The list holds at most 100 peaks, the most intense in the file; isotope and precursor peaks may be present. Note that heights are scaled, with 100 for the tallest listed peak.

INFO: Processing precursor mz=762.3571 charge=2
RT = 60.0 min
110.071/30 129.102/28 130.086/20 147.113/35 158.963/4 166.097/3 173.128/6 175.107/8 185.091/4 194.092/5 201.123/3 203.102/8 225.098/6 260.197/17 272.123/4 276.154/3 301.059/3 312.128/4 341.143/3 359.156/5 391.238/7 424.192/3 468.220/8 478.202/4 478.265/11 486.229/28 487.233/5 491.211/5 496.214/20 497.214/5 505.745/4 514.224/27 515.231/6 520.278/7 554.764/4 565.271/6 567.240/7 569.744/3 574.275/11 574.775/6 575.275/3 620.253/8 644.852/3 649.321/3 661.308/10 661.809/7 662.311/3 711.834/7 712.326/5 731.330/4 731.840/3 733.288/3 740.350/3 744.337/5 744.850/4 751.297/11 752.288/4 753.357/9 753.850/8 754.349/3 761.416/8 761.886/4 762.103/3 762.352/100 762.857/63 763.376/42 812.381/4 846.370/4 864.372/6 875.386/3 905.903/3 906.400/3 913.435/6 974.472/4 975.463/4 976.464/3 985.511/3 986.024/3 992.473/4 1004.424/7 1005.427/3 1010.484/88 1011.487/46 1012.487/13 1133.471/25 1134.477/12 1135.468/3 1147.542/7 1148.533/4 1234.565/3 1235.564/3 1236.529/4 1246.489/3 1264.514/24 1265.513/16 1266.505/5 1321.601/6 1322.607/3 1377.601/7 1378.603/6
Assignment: TTSSHPTYEEMIK [99%]
PTMs: none
Calculated monoisotopic mass: 1522.6974 Da
Mass error: +1.5 ppm
Cleavages seen: 12 of 12
Precursor neutral mass: 1522.700 Da
Order not shown by the fragments: none
Ions assigned: 110.071 Imm-H, 129.102 y1-H2O, 130.086 y1-NH3, 147.113 y1, 175.107 a2, 185.091 b2-H2O, 203.102 b2, 225.098 SH internal, 260.197 y2, 272.123 b3-H2O, 312.128 SSH internal, 359.156 b4-H2O, 391.238 y3, 486.229 a5, 487.233 a5 isotope, 491.211 PTYE internal, 496.214 b5-H2O, 497.214 b5-H2O isotope, 505.745 y8++, 514.224 b5, 515.231 b5 isotope, 520.278 y4, 565.271 y9-H2O++, 567.240 b10++, 574.275 y9++, 574.775 y9++ isotope, 575.275 y9++ 2nd isotope, 620.253 PTYEE internal, 649.321 y5, 661.308 y11++, 661.809 y11++ isotope, 662.311 y11++ 2nd isotope, 711.834 y12++, 712.326 b7, 751.297 PTYEEM internal, 753.357 precursor-H2O++, 762.352 precursor++, 762.857 precursor++ isotope, 812.381 y6, 875.386 b8, 913.435 y7, 992.473 y8-H2O, 1004.424 b9, 1005.427 b9 isotope, 1010.484 y8, 1011.487 y8 isotope, 1012.487 y8 2nd isotope, 1133.471 b10, 1134.477 b10 isotope, 1147.542 y9, 1234.565 y10, 1235.564 y10 isotope, 1246.489 b11-H2O, 1264.514 b11, 1265.513 b11 isotope, 1266.505 b11 2nd isotope, 1321.601 y11, 1322.607 y11 isotope, 1377.601 b12, 1378.603 b12 isotope

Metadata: The sample under study is from Arabidopsis thaliana. The sample: material: seedling nuclei; time: 10 days old; genotype: DEK3-GFP wild type; treatment: GFP immunoprecipitation; extract: anti-GFP pull-down of cross-linked nuclear extract. enzyme=trypsin. The spectra come from Q Exactive, and fragmentation was by HCD.